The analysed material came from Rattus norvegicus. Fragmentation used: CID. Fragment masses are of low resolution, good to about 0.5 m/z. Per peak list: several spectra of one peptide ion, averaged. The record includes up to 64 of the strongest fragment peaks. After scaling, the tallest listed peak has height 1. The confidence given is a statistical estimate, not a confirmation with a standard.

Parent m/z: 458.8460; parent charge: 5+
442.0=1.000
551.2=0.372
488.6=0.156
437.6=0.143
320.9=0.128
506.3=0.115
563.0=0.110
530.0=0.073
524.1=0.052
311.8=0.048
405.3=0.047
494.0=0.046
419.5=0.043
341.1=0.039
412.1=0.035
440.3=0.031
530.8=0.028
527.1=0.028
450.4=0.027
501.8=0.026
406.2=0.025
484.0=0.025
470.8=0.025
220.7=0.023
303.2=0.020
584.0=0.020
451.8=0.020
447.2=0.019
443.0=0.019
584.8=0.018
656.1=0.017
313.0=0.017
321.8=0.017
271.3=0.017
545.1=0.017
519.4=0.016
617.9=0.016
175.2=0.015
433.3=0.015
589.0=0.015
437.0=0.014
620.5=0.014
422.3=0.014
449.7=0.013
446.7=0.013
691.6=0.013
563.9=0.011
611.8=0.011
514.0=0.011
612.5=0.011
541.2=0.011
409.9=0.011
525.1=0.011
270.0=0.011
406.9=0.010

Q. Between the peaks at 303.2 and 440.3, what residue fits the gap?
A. That is a gap of 137.1, so it matches histidine (H) (residue mass 137.1).

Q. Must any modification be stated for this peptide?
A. Yes, the peptide bears cyclisation to pyroglutamate on E1.

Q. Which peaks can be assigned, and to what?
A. 220.7 = y3^2; 303.2 = y2; 320.9 = y5^2; 341.1 = b4; 412.1 = b5; 440.3 = y3; 527.1 = b6; 551.2 = b16^3

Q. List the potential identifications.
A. E(-18.01)SAAADKRPTVRPSSDVTHKR
Match probability: 99%
Other candidates: n/a

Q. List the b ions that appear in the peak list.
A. b4, b5, b6 and b16.

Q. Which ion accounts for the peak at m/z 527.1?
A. You are looking at b6 at m/z 527.1, which corresponds to the first 6 residues (ESAAAD), charge 1+.

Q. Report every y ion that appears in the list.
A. y2, y3 and y5.